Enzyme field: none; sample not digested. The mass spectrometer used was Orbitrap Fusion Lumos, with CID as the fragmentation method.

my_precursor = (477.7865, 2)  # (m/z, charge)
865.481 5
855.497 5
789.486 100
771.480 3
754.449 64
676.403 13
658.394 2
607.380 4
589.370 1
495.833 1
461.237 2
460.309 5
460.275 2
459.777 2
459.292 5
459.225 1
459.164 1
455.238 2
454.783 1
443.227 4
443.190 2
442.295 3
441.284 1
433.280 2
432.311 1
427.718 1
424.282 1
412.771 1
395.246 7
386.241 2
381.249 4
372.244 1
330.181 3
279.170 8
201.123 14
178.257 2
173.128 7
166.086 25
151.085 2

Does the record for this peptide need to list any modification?
No modification to report.

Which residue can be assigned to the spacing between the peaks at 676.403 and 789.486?
The interval measures 113.083 and matches leucine or isoleucine (L/I), residue mass 113.084.

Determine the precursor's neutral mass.
With 1.00728 as the proton mass, (m/z − 1.00728) × 2 = 953.558 Da.

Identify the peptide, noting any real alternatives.
VTFKSILF
Reliability: 98%
Next best: n/a

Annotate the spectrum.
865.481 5 unknown
855.497 5 y7
789.486 100 b7
771.480 3 b7-H2O
754.449 64 y6
676.403 13 b6
658.394 2 b6-H2O
607.380 4 y5
589.370 1 y5-H2O
495.833 1 unknown
461.237 2 unknown
460.309 5 unknown
460.275 2 unknown
459.777 2 unknown
459.292 5 unknown
459.225 1 unknown
459.164 1 unknown
455.238 2 unknown
454.783 1 unknown
443.227 4 unknown
443.190 2 unknown
442.295 3 unknown
441.284 1 unknown
433.280 2 unknown
432.311 1 unknown
427.718 1 unknown
424.282 1 unknown
412.771 1 unknown
395.246 7 b7²⁺
386.241 2 b7-H2O²⁺
381.249 4 unknown
372.244 1 unknown
330.181 3 b3-H2O
279.170 8 y2
201.123 14 b2
178.257 2 unknown
173.128 7 a2
166.086 25 y1
151.085 2 unknown

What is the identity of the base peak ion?
The signal at m/z 789.486 is annotated b7: the first 7 residues (VTFKSIL), charge 1+.

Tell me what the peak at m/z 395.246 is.
m/z 395.246 is b7²⁺: the first 7 residues (VTFKSIL), charge 2+.